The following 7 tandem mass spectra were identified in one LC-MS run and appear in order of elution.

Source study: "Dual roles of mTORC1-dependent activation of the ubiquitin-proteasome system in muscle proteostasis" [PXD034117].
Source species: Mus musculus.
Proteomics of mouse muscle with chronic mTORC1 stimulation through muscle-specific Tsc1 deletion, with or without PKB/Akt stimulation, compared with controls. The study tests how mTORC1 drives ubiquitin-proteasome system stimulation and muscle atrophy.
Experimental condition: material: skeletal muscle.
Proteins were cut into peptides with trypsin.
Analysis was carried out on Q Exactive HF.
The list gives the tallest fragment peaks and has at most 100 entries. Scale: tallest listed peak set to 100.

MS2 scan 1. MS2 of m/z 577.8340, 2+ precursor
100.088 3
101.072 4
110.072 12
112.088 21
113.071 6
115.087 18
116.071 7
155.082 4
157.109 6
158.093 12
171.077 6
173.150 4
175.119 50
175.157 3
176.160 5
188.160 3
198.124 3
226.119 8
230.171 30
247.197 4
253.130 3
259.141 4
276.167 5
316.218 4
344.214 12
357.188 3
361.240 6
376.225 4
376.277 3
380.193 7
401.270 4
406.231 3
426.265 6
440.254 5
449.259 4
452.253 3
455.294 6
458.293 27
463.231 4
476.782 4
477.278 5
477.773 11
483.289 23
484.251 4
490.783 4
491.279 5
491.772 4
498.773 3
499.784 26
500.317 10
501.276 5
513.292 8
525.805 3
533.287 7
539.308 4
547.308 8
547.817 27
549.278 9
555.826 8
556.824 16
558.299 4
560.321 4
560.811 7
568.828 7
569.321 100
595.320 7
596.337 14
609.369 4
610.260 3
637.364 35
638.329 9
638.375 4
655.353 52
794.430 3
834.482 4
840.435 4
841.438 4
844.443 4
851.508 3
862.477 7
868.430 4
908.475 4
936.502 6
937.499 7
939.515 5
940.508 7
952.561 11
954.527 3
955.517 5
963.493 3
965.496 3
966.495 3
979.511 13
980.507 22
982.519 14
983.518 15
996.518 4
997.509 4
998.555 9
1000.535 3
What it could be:
1) [TMT6plex]-NRPGPQTR, probability 99%
Mods: a TMT 6/10/11-plex tag on the N-terminus
Bond coverage: 7 of 7
Annotation: imm Q (101.072), imm R-NH3 (112.088), y1-H2O (157.109), y1-NH3 (158.093), y1 (175.119), cleaved tag (230.171), y2-NH3 (259.141), y2 (276.167), a1 (316.218), b1 (344.214), b5 2+ (376.225), internal PGPQ (380.193), y7 2+ (406.231), b6 2+ (440.254), b2-NH3 (483.289), y4-NH3 (484.251), b7 2+ (490.783), b2 (500.317), y4 (501.276), y5 (558.299), prec-H2O 2+ (568.828), prec-NH3 2+ (569.321), b4-NH3 (637.364), y6-NH3 (638.329), y6 (655.353), y7-NH3 (794.430), b6-NH3 (862.477)

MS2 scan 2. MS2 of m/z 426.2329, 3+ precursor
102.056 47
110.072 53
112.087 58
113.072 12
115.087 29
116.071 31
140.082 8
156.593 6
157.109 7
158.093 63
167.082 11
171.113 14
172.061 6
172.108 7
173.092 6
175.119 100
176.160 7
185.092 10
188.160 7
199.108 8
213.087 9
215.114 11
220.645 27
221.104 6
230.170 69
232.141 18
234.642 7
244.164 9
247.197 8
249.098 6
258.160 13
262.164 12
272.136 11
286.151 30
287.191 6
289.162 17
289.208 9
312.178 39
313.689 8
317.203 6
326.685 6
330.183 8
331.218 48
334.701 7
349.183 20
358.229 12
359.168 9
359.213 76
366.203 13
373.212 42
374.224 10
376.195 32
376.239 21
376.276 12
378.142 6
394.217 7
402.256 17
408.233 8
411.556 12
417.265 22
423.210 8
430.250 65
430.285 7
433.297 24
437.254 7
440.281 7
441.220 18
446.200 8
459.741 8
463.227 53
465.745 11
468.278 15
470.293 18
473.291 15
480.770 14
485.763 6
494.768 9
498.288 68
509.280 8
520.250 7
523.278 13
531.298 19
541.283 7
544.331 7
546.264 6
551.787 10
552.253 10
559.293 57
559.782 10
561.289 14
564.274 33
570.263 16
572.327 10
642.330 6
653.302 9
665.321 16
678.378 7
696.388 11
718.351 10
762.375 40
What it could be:
1) [TMT6plex]-ERPTTSSGGR, probability 99%
Mods: a TMT 6/10/11-plex tag on the N-terminus
Bond coverage: 9 of 9
Annotation: imm E (102.056), imm R-NH3 (112.087), y1-H2O (157.109), y1-NH3 (158.093), y1 (175.119), y2-NH3 (215.114), cleaved tag (230.170), y2 (232.141), b2 2+ (258.160), y3-NH3 (272.136), y3 (289.162), a1 (331.218), y4-NH3 (359.168), b1 (359.213), y4 (376.195), y5-NH3 (446.200), y9 2+ (459.741), y5 (463.227), b7-H2O 2+ (485.763), b7 2+ (494.768), b2-NH3 (498.288), b8 2+ (523.278), y6-H2O (546.264), b9 2+ (551.787), y6 (564.274), y7 (665.321), b4-NH3 (696.388), y8 (762.375)

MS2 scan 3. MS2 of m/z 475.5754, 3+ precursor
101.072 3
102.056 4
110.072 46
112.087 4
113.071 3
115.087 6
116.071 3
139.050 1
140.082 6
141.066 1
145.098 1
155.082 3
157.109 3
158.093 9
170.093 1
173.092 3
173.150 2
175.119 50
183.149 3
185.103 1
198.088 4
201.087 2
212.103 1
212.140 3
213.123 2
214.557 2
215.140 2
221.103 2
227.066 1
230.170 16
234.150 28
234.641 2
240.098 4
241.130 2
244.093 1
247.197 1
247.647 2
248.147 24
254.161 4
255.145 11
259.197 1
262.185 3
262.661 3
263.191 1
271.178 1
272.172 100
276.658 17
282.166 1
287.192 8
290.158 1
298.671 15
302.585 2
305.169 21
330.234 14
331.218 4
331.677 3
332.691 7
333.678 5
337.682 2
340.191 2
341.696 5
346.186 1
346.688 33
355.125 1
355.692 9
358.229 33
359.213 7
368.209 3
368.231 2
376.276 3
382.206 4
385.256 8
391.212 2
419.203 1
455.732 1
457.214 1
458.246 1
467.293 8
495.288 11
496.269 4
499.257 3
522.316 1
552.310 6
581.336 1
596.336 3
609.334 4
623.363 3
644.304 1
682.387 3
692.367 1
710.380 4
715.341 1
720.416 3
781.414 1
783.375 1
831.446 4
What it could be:
1) [TMT6plex]-GAHGGTAEQDPR, probability 99%
Mods: a TMT 6/10/11-plex tag on the N-terminus
Bond coverage: 10 of 11
Annotation: imm Q (101.072), imm E (102.056), imm H (110.072), imm R-NH3 (112.087), internal TA-CO (145.098), internal TA-H2O (155.082), y1-H2O (157.109), y1-NH3 (158.093), internal TA (173.092), y1 (175.119), internal AE (201.087), cleaved tag (230.170), internal QD (244.093), b3 2+ (248.147), y2-H2O (254.161), y2-NH3 (255.145), a1 (259.197), y2 (272.172), b4 2+ (276.658), b1 (287.192), b5 2+ (305.169), a2 (330.234), b6-H2O 2+ (346.688), b6 2+ (355.692), b2 (358.229), b7-H2O 2+ (382.206), b7 2+ (391.212), b8 2+ (455.732), a3 (467.293), b3 (495.288), b4 (552.310), a5 (581.336), b5 (609.334), y5 (644.304), a6 (682.387), b6-H2O (692.367), b6 (710.380), y6 (715.341), b7 (781.414)

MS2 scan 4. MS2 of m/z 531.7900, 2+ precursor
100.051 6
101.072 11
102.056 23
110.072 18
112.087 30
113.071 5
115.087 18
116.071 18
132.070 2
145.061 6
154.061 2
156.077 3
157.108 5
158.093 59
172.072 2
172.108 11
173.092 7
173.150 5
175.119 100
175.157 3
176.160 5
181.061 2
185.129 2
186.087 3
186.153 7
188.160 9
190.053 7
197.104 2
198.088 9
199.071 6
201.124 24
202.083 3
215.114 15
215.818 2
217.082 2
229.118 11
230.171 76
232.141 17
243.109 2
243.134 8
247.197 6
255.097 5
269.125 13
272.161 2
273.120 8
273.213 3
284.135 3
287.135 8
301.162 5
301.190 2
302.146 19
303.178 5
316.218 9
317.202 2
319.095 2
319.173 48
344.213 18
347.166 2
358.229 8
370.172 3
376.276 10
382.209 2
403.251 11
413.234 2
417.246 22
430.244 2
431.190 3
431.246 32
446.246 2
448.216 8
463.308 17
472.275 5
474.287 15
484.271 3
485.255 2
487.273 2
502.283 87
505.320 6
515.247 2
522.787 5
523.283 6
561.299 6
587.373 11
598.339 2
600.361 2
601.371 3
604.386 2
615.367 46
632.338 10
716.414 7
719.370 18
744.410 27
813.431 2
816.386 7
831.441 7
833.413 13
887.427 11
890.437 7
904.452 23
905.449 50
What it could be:
1) [TMT6plex]-NSAIESGR, probability 90%
Mods: a TMT 6/10/11-plex tag on the N-terminus
Bond coverage: 7 of 7
Annotation: imm E (102.056), imm R-NH3 (112.087), internal SG (145.061), y1-H2O (157.108), y1-NH3 (158.093), y1 (175.119), internal AI (185.129), internal ES-H2O (199.071), y2-NH3 (215.114), internal ES (217.082), cleaved tag (230.171), y2 (232.141), internal IE (243.134), internal SAI (272.161), y3-H2O (301.162), y3-NH3 (302.146), a1 (316.218), y3 (319.173), b1 (344.213), a2 (403.251), b2-H2O (413.234), y4-NH3 (431.190), b2 (431.246), y4 (448.216), a3 (474.287), b3-H2O (484.271), b3-NH3 (485.255), b3 (502.283), prec-H2O 2+ (522.787), prec-NH3 2+ (523.283), y5 (561.299), a4 (587.373), b4-NH3 (598.339), b4 (615.367), y6 (632.338), a5 (716.414), y7 (719.370), b5 (744.410), b6-H2O (813.431), b6 (831.441)

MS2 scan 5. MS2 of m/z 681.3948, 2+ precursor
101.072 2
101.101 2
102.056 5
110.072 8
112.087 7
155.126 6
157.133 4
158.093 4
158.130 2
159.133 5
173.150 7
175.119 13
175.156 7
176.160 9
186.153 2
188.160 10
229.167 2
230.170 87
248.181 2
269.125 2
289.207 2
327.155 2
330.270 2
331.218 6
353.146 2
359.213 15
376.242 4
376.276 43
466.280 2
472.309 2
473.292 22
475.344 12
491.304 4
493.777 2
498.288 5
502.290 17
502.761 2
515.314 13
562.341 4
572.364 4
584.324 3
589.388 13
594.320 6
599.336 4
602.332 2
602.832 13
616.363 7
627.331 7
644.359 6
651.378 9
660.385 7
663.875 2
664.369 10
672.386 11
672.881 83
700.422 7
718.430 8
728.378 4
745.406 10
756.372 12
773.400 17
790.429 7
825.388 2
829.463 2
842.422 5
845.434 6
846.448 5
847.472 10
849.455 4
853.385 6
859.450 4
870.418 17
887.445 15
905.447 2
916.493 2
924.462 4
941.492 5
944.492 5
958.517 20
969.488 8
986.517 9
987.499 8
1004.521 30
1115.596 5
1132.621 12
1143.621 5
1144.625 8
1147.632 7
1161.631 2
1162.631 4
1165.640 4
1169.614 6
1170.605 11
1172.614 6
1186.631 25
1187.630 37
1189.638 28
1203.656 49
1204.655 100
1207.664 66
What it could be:
1) [TMT6plex]-EREENVK[TMT6plex], probability 99%
Mods: a TMT 6/10/11-plex tag on the N-terminus and a TMT 6/10/11-plex tag on K7
Bond coverage: 6 of 6
Annotation: imm E (102.056), imm R-NH3 (112.087), cleaved tag (230.170), a1 (331.218), b1 (359.213), y1 (376.276), y2 (475.344), y6-NH3 2+ (493.777), b2-NH3 (498.288), y6 2+ (502.290), b2 (515.314), y3-NH3 (572.364), y3 (589.388), a3 (616.363), b3-NH3 (627.331), b3 (644.359), prec-H2O 2+ (672.386), prec-NH3 2+ (672.881), y4-H2O (700.422), y4 (718.430), a4 (745.406), b4-NH3 (756.372), b4 (773.400), y5-H2O (829.463), y5 (847.472), a5 (859.450), b5-NH3 (870.418), b5 (887.445), a6 (958.517), b6-NH3 (969.488), b6 (986.517)

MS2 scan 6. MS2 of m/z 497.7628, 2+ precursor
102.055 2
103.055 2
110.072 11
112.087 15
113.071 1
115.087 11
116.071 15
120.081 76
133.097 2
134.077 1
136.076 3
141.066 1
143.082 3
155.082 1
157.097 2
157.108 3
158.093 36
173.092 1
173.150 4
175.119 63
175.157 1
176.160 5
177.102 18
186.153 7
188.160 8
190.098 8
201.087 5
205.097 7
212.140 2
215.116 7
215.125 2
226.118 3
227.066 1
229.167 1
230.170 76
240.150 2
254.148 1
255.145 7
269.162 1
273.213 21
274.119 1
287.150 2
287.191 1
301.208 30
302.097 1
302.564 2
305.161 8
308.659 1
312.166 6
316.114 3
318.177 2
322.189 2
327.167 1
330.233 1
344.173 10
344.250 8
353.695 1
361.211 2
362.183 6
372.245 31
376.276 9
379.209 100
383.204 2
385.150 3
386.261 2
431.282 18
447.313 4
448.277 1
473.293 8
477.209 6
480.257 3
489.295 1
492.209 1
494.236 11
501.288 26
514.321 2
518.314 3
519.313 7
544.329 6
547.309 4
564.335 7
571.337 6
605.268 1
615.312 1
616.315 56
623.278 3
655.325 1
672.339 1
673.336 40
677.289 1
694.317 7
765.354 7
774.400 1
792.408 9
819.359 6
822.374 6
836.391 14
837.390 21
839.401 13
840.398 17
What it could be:
1) [TMT6plex]-AAEDGFR, probability 99%
Mods: a TMT 6/10/11-plex tag on the N-terminus
Bond coverage: 6 of 6
Annotation: imm E (102.055), imm R-NH3 (112.087), imm F (120.081), y1-H2O (157.108), y1-NH3 (158.093), internal AE-CO (173.092), y1 (175.119), internal GF-CO (177.102), internal AE (201.087), internal GF (205.097), cleaved tag (230.170), a1 (273.213), b1 (301.208), internal EDG (302.097), y2-NH3 (305.161), internal AED (316.114), y2 (322.189), a2 (344.250), y3-NH3 (362.183), b2 (372.245), y3 (379.209), a3 (473.293), y4-NH3 (477.209), y4 (494.236), b3 (501.288), y5-H2O (605.268), b4 (616.315), y5 (623.278), b5-H2O (655.325), b5 (673.336), y6-NH3 (677.289), y6 (694.317)

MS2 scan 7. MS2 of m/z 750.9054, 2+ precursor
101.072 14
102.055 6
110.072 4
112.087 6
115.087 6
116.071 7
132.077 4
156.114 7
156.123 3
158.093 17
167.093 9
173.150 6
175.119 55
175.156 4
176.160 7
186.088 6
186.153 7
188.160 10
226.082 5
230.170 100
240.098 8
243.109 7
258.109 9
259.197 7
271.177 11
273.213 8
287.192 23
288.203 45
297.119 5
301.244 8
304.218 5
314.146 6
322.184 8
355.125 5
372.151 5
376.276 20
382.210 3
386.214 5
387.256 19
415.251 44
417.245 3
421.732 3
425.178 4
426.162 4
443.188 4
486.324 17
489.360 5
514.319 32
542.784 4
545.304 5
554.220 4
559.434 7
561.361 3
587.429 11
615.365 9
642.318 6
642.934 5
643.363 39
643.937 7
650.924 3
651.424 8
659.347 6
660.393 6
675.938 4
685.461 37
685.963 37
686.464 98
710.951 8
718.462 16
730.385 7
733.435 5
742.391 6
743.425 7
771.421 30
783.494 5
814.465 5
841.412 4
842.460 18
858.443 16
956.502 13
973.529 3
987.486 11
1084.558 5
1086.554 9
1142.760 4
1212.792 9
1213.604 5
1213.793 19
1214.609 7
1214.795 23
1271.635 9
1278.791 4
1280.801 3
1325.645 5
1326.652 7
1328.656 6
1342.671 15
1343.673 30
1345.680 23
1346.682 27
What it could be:
1) [TMT6plex]-GQVEQANQELR, probability 99%
Mods: a TMT 6/10/11-plex tag on the N-terminus
Bond coverage: 10 of 10
Annotation: imm Q (101.072), imm E (102.055), imm R-NH3 (112.087), y1-NH3 (158.093), y1 (175.119), cleaved tag (230.170), a1 (259.197), y2-NH3 (271.177), b1 (287.192), y2 (288.203), internal QAN (314.146), internal NQE (372.151), a2 (387.256), b2 (415.251), y3 (417.245), internal EQAN (443.188), a3 (486.324), b3 (514.319), y4 (545.304), a4 (615.365), y5-NH3 (642.318), b4 (643.363), y5 (659.347), y6 (730.385), prec-NH3 2+ (742.391), a5 (743.425), b5 (771.421), a6 (814.465), y7-NH3 (841.412), b6 (842.460), y7 (858.443), b7 (956.502), y8 (987.486), b8 (1084.558), y9 (1086.554), b9 (1213.604), y10 (1214.609)